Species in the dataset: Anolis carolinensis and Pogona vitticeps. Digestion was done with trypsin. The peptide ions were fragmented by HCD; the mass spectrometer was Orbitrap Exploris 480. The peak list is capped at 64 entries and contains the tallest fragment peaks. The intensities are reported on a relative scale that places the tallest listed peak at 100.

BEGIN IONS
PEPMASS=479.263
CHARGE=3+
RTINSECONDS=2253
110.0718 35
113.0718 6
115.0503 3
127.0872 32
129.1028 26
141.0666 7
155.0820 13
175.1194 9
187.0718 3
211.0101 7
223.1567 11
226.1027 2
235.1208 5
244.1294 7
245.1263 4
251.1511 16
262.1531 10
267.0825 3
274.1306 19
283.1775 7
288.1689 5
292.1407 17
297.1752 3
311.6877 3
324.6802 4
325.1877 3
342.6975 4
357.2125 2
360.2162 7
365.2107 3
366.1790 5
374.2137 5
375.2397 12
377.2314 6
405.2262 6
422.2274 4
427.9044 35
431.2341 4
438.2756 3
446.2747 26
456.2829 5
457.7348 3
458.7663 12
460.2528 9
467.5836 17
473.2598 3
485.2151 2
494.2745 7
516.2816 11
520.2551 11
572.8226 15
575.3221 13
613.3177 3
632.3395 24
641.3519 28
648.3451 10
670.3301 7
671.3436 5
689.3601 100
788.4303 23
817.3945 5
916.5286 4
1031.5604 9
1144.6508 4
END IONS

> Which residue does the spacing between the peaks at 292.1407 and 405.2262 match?
gap=113.0855; residue=leucine or isoleucine (L/I); residue mass=113.0841

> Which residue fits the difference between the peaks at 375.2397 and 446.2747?
Measured gap 71.0350 versus residue mass 71.0371: a match to alanine (A).

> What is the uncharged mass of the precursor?
Taking the proton mass 1.00728 off the m/z and then multiplying by 3 gives 1434.767 Da.

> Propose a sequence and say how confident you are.
GPHLDKVGGEALSR, firm, 99%

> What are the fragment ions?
{"175.1194": "y1", "262.1531": "y2", "375.2397": "y3", "446.2747": "y4", "575.3221": "y5", "632.3395": "y6", "689.3601": "y7", "788.4303": "y8", "916.5286": "y9", "458.7663": "y9^2", "1031.5604": "y10", "516.2816": "y10^2", "1144.6508": "y11", "572.8226": "y11^2", "641.3519": "y12^2", "427.9044": "y12^3", "460.2528": "y13^3", "155.0820": "b2", "292.1407": "b3", "405.2262": "b4", "520.2551": "b5", "648.3451": "b6", "324.6802": "b6^2", "374.2137": "b7^2", "431.2341": "b9^2", "245.1263": "y2-NH3", "671.3436": "y7-H2O", "274.1306": "b3-H2O", "365.2107": "b7-H2O^2", "422.2274": "b9-H2O^2", "127.0872": "a2", "377.2314": "a4", "473.2598": "p-H2O^3", "115.0503": "internal GG", "187.0718": "internal GE", "223.1567": "internal HL-CO", "235.1208": "internal PH", "244.1294": "internal DK", "251.1511": "internal HL", "357.2125": "internal LDK", "366.1790": "internal HLD", "456.2829": "internal LDKV", "494.2745": "internal HLDK", "110.0718": "immonium H"}